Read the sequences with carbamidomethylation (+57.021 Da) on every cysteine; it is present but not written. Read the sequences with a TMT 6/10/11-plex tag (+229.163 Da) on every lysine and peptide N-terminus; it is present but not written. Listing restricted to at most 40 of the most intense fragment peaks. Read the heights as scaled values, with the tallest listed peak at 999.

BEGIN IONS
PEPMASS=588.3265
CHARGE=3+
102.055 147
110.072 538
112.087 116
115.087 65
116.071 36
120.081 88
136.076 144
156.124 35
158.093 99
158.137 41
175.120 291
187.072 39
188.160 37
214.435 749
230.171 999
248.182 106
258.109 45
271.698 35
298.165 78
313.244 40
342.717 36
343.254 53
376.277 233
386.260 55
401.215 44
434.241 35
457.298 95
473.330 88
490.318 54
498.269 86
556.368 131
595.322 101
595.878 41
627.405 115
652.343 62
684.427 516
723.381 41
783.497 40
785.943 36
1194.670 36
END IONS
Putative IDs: {"AVGVAGVAGEAGPPPER": "99%"}
PTMs: only the fixed ones
Formula: C74[13C]4H128N21[15N]O24
Calculated mass: 1761.9576 Da
Error: +0.0 ppm
Intensity explained: 53%
Neutral mass: 1761.958 Da
Residues the ladder does not order: A1-G3, A8-E10, P15-E16
Peak labels:
immonium E	102.055
immonium R-NH3	112.087
y1-NH3	158.093
y1	175.120
whole tag	230.171
int(AGE)	258.109
y5²⁺	298.165
y3	401.215
b3	457.298
y4	498.269
b4	556.368
y5	595.322
b5	627.405
y6	652.343
b6	684.427
y7	723.381
b7	783.497

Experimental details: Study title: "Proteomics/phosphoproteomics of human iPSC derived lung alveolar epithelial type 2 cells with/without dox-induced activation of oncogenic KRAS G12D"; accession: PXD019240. Sample organism: Homo sapiens. Sample details: strain: iPSC line with NKX2-1 GFP and SFTPC tdTomato reporters; material: iPSC-derived alveolar epithelial type 2 cells; genotype: doxycycline-inducible KRAS G12D in AAVS1; extract: whole proteome; tmt mix: doxycycline vs vehicle. Protein cleavage by trypsin. Measured on Q Exactive HF-X. Where isotope peaks gave a fragment's charge, it was converted to its singly charged m/z.